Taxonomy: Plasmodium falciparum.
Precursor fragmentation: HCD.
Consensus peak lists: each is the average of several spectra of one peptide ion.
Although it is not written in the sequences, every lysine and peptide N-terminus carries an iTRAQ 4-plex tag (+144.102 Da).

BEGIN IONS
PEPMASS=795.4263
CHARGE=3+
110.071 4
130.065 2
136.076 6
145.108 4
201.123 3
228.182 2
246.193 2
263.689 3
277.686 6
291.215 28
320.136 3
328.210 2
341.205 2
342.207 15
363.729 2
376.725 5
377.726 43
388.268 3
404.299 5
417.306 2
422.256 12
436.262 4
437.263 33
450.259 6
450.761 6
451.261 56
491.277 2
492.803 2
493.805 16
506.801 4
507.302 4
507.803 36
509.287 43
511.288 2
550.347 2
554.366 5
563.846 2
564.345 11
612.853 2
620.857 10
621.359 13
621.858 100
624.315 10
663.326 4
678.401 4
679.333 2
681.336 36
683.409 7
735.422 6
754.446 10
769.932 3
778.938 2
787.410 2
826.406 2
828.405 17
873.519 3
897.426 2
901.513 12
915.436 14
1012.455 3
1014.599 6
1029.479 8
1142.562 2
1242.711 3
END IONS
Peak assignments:
621.858 b8++
451.261 b5++
509.287 y3
377.726 b4++
507.803 b6++
681.336 y5
291.215 y1
828.405 y6
342.207 b3++
915.436 y7
422.256 y2
901.513 b5
564.345 b7++
754.446 b4
624.315 y4
1029.479 y8
683.409 b3
735.422 b10++
277.686 b2++
1014.599 b6
554.366 b2
145.108 whole tag
678.401 b9++
110.071 Imm-H
663.326 y5-H2O
769.932 b11-H2O++
1012.455 y8-NH3
873.519 a5
1242.711 b8
417.306 b1
778.938 b11++
491.277 y3-H2O
897.426 y7-H2O
612.853 b8-H2O++
1142.562 y9
Match: KHEAFLLDLNSFGDSMK
Confidence: firm
Chemical formula: C99[13C]9H170N25[15N]3O30S
Calculated mass: 2383.2571 Da
Intensity explained: 78%
Residues the ladder does not order: none